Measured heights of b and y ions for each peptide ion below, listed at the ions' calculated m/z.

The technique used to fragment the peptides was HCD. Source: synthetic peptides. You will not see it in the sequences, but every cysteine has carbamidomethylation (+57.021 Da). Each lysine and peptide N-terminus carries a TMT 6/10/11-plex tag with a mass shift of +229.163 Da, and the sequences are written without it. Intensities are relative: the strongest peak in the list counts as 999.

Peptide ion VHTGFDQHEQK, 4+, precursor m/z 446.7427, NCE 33
233.652, 589 b2 2+
284.176, 260 b3 2+
300.170, 40 y5 3+
312.687, 210 b4 2+
329.239, 889 b1
376.276, 869 y1
384.531, 50 b8 3+
385.722, 500 y4 2+
386.221, 250 b5 2+
427.546, 80 b9 3+
443.735, 729 b6 2+
449.751, 190 y5 2+
466.298, 739 b2
470.232, 50 b10 3+
504.334, 999 y2
507.264, 260 y6 2+
507.764, 380 b7 2+
576.293, 40 b8 2+
580.799, 210 y7 2+
609.309, 519 y8 2+
624.367, 70 b4
633.377, 819 y3
640.815, 20 b9 2+
659.833, 180 y9 2+
770.436, 150 y4
771.435, 70 b5
886.462, 100 b6
898.494, 10 y5
1014.521, 60 b7

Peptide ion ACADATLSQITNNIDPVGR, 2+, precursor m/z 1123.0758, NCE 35
175.119, 50 y1
232.140, 30 y2
301.207, 90 b1
428.262, 999 y4
461.238, 80 b2
532.275, 40 b3
543.289, 30 y5
647.302, 290 b4
656.373, 10 y6
718.339, 80 b5
770.416, 20 y7
819.387, 130 b6
884.458, 20 y8
932.471, 90 b7
985.506, 50 y9
1019.503, 60 b8
1098.590, 30 y10
1147.562, 90 b9
1226.649, 20 y11
1260.646, 60 b10
1313.681, 70 y12
1361.693, 20 b11
1426.765, 30 y13
1475.736, 20 b12
1527.812, 40 y14
1589.779, 20 b13
1598.850, 100 y15
1702.863, 10 b14
1713.877, 30 y16
1784.914, 20 y17
1817.890, 80 b15
1944.944, 20 y18

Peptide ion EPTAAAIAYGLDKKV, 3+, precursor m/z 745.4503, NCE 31
359.213, 581 b1
416.805, 790 y3 2+
474.318, 46 y4 2+
475.344, 93 y2
530.860, 70 y5 2+
557.313, 46 b3
559.371, 279 y6 2+
628.350, 46 b4
640.903, 256 y7 2+
676.421, 488 y8 2+
699.387, 70 b5
732.963, 441 y9 2+
768.482, 441 y10 2+
770.425, 116 b6
804.000, 349 y11 2+
832.602, 93 y3
839.519, 163 y12 2+
883.509, 70 b7
890.043, 163 y13 2+
938.569, 999 y14 2+
947.629, 70 y4
954.546, 70 b8
1117.734, 116 y6
1280.798, 46 y7
1351.835, 70 y8
1402.742, 70 b12

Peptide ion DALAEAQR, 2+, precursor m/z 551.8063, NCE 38
175.119, 729 y1
303.178, 60 y2
345.197, 490 b1
374.215, 549 y3
416.234, 270 b2
529.318, 539 b3
574.294, 200 y5
600.355, 619 b4
687.378, 130 y6
729.398, 999 b5
758.416, 639 y7
800.435, 440 b6
928.494, 160 b7

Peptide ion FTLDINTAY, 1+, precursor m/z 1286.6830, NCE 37
377.239, 190 b1
478.286, 240 b2
591.370, 100 b3
706.397, 999 b4
819.481, 90 b5
933.524, 120 b6
1034.572, 30 b7

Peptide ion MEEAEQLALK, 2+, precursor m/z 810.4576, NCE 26
361.211, 180 b1
376.276, 679 y1
489.360, 410 y2
490.253, 420 b2
560.397, 669 y3
619.296, 420 b3
673.481, 270 y4
690.333, 370 b4
819.376, 609 b5
930.582, 260 y6
947.434, 619 b6
1001.619, 679 y7
1060.518, 699 b7
1130.662, 589 y8
1131.555, 999 b8
1244.639, 959 b9
1259.704, 539 y9

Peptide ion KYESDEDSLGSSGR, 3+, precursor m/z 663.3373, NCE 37
136.073, 7 immonium Y
175.119, 53 y1
232.140, 11 y2
294.218, 39 b1 2+
319.172, 12 y3
375.749, 23 b2 2+
406.204, 16 y4
440.271, 85 b3 2+
463.226, 67 y5
483.787, 21 b4 2+
541.300, 177 b5 2+
576.310, 27 y6
587.428, 12 b1
605.821, 35 b6 2+
663.335, 999 b7 2+
706.851, 101 b8 2+
763.393, 25 b9 2+
778.369, 41 y8
791.904, 35 b10 2+
835.420, 9 b11 2+
878.936, 4 b12 2+
879.534, 4 b3
907.412, 103 y9
1022.439, 14 y10
1081.593, 5 b5
1109.471, 32 y11
1238.513, 12 y12
1325.662, 5 b7
1401.576, 18 y13
1412.695, 4 b8

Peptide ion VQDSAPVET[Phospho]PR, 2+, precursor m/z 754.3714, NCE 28
175.119, 50 y1
272.172, 999 y2
329.239, 70 b1
453.186, 20 y3
457.297, 30 b2
572.324, 170 b3
659.356, 30 b4
730.393, 130 b5
778.349, 30 y6
827.446, 10 b6
926.514, 40 b7
936.419, 50 y8
1055.557, 60 b8

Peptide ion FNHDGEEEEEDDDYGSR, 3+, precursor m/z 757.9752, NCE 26
175.119, 43 y1
314.674, 130 b3 2+
319.172, 130 y3
372.187, 521 b4 2+
400.698, 261 b5 2+
465.219, 739 b6 2+
482.236, 391 y4
491.282, 130 b2
529.741, 999 b7 2+
594.262, 999 b8 2+
597.263, 174 y5
628.340, 174 b3
658.783, 782 b9 2+
712.290, 261 y6
723.305, 478 b10 2+
743.367, 130 b4
780.818, 261 b11 2+
800.389, 43 b5
827.317, 434 y7
838.331, 130 b12 2+
895.845, 348 b13 2+
929.431, 130 b6
956.359, 521 y8
1085.402, 478 y9
1187.517, 43 b8
1214.444, 348 y10
1343.487, 261 y11
1529.551, 130 y13

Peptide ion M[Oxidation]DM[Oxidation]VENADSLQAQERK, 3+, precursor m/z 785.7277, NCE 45
266.692, 195 y2 2+
331.213, 73 y3 2+
376.276, 865 y1
377.206, 73 b1
395.243, 37 y4 2+
430.761, 110 y5 2+
492.233, 158 b2
494.790, 97 y6 2+
532.377, 219 y2
551.333, 134 y7 2+
594.849, 999 y8 2+
639.268, 110 b3
652.362, 73 y9 2+
661.419, 73 y3
687.881, 73 y10 2+
744.902, 195 y11 2+
789.478, 122 y4
809.423, 158 y12 2+
858.958, 73 y13 2+
860.515, 341 y5
867.379, 37 b5
988.574, 256 y6
1101.658, 122 y7
1188.690, 439 y8
1303.717, 207 y9
1374.754, 122 y10
1488.797, 134 y11
1617.839, 73 y12

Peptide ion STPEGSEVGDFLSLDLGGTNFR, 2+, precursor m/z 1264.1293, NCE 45
175.119, 290 y1
317.202, 709 b1
322.187, 90 y2
418.250, 400 b2
436.230, 80 y3
537.278, 40 y4
594.299, 60 y5
644.345, 180 b4
651.321, 120 y6
701.367, 120 b5
764.405, 999 y7
788.399, 130 b6
879.432, 80 y8
917.441, 260 b7
992.516, 50 y9
1016.510, 60 b8
1079.548, 80 y10
1188.558, 220 b10
1192.632, 50 y11
1335.627, 30 b11
1339.700, 230 y12
1454.727, 20 y13
1511.749, 40 y14